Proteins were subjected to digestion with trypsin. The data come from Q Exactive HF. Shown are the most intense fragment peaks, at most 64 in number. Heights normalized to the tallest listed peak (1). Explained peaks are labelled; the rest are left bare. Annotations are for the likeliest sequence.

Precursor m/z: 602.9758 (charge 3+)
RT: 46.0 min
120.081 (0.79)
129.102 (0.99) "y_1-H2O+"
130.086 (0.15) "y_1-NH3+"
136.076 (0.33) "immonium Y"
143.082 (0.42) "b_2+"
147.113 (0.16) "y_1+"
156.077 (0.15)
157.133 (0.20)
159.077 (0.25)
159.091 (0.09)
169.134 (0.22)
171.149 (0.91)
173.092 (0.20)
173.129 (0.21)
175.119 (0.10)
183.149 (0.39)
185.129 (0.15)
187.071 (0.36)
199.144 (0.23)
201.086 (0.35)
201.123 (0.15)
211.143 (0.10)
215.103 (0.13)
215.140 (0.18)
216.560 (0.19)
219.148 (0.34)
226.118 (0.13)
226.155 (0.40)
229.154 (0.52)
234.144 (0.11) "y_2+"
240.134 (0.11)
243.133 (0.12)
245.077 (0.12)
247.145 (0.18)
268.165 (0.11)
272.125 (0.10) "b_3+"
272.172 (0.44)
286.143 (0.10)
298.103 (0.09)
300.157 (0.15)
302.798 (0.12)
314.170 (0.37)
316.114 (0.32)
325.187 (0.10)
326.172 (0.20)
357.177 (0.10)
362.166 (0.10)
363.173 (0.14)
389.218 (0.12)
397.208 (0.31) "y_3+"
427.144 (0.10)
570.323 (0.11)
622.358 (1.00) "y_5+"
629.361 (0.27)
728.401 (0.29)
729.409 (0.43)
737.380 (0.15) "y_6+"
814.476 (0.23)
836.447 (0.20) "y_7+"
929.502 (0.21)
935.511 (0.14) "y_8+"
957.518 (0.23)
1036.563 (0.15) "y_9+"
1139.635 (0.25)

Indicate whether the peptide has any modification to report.
No modifications to list.

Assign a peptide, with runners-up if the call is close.
AAEDAELATVVDPKYSK
Match confidence: 0.99
Apparently also in the isolation window: VVDALGNPIDGKGPINTK [z=3] - b_2+ 199.144, b_3+ 314.170, y_6+ 629.361, y_8+ 814.476, y_9+ 929.502, y_11+ 1139.635